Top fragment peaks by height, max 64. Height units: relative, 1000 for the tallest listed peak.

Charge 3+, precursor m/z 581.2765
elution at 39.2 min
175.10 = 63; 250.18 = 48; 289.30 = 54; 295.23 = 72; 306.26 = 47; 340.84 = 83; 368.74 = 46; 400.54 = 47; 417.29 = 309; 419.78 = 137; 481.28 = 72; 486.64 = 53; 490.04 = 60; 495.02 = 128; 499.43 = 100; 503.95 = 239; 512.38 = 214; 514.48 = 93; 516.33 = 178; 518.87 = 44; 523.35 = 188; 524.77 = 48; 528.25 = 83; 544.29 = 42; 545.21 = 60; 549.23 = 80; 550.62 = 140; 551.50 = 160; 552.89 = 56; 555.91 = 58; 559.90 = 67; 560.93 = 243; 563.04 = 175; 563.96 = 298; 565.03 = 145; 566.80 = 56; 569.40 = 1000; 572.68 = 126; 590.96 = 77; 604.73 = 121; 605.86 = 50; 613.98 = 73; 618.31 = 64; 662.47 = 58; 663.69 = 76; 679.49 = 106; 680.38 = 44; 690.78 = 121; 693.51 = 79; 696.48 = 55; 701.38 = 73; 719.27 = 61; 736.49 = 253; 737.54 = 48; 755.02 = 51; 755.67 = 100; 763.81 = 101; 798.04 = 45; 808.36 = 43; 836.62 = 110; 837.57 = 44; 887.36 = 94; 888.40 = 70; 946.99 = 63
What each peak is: 417.29 [y3]; 736.49 [y6]; 512.38 [y8^2]; 523.35 [b10-18^2]; 516.33 [y4]; 563.04 [y9^2]; 495.02 [b9-18^2]; 679.49 [y5]; 763.81 [y13^2]; 499.43 [y4-17]; 701.38 [b7-18]; 613.98 [b11^2]; 618.31 [b6]; 175.10 [y1]; 289.30 [y2]; 737.54 [y6 iso1]; 680.38 [y5 iso1]
Candidates:
1. NTESSVTWTGYVQNR: 99%
Modifications: none; Molecular formula: C74H112N22O27; Monoisotopic mass: 1740.8067 Da; Matched intensity: 30%; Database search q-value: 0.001; Observed mass: 1740.808 Da

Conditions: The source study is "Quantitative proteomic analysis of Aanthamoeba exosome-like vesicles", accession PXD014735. The sample comes from Acanthamoeba castellanii. The proteins had been digested by trypsin. Spectra from LTQ Orbitrap, fragmentation method CID. The fragment scans are low resolution (about ±0.5 m/z).